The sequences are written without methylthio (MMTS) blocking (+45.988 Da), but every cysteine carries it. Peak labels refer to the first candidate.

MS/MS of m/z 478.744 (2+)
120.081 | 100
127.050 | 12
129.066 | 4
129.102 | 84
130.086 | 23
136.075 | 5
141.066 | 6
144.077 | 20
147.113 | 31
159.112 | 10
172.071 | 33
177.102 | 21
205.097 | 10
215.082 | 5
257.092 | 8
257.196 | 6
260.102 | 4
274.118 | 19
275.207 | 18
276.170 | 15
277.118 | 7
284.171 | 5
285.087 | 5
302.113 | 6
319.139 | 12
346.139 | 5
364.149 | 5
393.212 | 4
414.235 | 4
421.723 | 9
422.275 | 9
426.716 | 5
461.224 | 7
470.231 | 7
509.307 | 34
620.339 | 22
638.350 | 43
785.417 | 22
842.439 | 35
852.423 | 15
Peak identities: y1 at 147.113 | y2 at 275.207 | y3 at 422.275 | y4 at 509.307 | y5 at 638.350 | y6 at 785.417 | y6++ at 393.212 | y7 at 842.439 | y7++ at 421.723 | b2 at 172.071 | b3 at 319.139 | y1-H2O at 129.102 | y1-NH3 at 130.086 | y2-H2O at 257.196 | y5-H2O at 620.339 | b3-NH3 at 302.113 | a2 at 144.077 | precursor-NH3++ at 470.231 | int(GF-CO) at 177.102 | int(GF) at 205.097 | int(FK) at 276.170 | int(FE) at 277.118 | int(FES-H2O) at 346.139 | int(FES) at 364.149 | Imm-F at 120.081
Best hit: NGFESFKK
Posterior probability: 99%
Elemental formula: C44H65N11O13
Intensity explained: 84%
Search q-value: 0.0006
Neutral mass: 955.473 Da

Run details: The biological material was derived from Marchantia polymorpha. Proteolysis: trypsin. Fragmentation: HCD; instrument: Orbitrap Exploris 480.